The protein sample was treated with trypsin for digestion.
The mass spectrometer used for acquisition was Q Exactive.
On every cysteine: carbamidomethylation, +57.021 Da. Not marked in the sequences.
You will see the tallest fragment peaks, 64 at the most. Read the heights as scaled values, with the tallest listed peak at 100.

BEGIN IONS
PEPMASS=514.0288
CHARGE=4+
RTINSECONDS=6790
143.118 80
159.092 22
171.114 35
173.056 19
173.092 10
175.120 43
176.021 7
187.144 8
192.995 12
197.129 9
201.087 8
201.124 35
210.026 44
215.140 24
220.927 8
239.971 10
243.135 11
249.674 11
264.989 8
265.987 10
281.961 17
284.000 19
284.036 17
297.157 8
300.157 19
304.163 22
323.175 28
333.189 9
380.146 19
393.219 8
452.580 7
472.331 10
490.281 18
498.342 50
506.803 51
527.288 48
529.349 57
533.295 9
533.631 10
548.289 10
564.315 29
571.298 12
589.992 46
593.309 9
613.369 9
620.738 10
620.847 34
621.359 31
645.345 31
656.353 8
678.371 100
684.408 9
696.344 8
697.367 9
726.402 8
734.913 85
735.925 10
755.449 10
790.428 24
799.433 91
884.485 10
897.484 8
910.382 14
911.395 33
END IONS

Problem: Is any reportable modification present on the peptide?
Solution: Modifications to report: none.

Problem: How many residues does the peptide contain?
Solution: 18 residues long.

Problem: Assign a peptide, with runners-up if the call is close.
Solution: GDLGIELDLDKVPVREER 99%

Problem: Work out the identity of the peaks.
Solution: internal-LG-CO 143.118 | internal-LG 171.114 | b(2) 173.056 | y(1) 175.120 | internal-VP 197.129 | internal-IE-CO 215.140 | internal-IE 243.135 | internal-GIE 300.157 | y(2) 304.163 | y(6)++ 393.219 | y(11)+++ 452.580 | y(12)+++ 490.281 | y(8)++ 506.803 | y(13)+++ 533.295 | y(13)+++ isotope 533.631 | y(9)++ 564.315 | y(4)-H2O 571.298 | y(15)+++ 589.992 | y(10)++ 620.847 | y(11)++ 678.371 | y(12)-NH3++ 726.402 | y(12)++ 734.913 | y(13)-H2O++ 790.428 | y(13)++ 799.433 | y(7) 884.485

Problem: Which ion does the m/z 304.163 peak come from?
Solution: That peak, m/z 304.163, is y(2): the last 2 residues (ER), charge 1+.

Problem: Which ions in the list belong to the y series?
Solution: y1, y2, y6, y7, y8, y9, y10, y11, y12, y13 and y15.

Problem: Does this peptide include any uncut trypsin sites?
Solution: 2 left uncut: after K11 and R15.